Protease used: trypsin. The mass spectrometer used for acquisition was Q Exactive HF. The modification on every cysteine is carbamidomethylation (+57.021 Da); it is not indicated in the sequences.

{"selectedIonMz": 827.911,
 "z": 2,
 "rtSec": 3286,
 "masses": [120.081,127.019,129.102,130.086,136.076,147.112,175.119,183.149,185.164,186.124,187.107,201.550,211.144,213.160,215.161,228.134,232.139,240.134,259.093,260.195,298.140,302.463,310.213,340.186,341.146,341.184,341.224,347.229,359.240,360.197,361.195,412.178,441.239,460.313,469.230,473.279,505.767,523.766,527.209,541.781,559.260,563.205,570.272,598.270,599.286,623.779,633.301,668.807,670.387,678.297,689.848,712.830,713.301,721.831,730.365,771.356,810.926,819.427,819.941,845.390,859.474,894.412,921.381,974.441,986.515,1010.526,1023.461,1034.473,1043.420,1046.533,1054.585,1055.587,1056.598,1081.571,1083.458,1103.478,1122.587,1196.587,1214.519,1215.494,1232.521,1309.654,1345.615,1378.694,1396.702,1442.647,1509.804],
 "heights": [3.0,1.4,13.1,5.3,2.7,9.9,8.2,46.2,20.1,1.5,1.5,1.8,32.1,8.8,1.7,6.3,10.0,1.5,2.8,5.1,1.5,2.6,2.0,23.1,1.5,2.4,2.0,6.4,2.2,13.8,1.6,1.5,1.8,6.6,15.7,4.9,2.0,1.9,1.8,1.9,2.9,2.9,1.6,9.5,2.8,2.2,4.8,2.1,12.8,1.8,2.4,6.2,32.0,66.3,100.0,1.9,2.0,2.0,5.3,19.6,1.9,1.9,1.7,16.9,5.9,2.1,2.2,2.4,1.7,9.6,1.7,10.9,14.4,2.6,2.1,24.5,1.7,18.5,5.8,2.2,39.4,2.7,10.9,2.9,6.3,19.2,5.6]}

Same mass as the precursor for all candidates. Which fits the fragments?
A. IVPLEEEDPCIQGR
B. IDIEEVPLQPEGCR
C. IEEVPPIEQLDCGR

Answer: A (IVPLEEEDPCIQGR).

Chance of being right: 0.99
Ion assignments: y1 = 175.119, int. PL-28 = 183.149, a2 = 185.164, int. PL = 211.144, b2 = 213.160, y2 = 232.139, int. EE = 259.093, b3 = 310.213, int. PLE = 340.186, y3 = 360.197, int. PLEE = 469.230, y4 = 473.279, int. PLEEE = 598.270, y12-18^2 = 712.830, int. PLEEED = 713.301, y12^2 = 721.831, y6 = 730.365, y13^2 = 771.356, y7 = 845.390, y8 = 974.441, y9 = 1103.478, y10-18 = 1214.519, y10-17 = 1215.494, y10 = 1232.521, y11 = 1345.615, y12 = 1442.647
Probable second peptide in the scan: ALRDTLPNEADLSIK [z=2] - y1 = 147.112, y2 = 260.195, y3 = 347.229, y4 = 460.313, b6 = 670.387, y9 = 986.515, b9 = 1010.526, b11 = 1196.587, b13 = 1396.702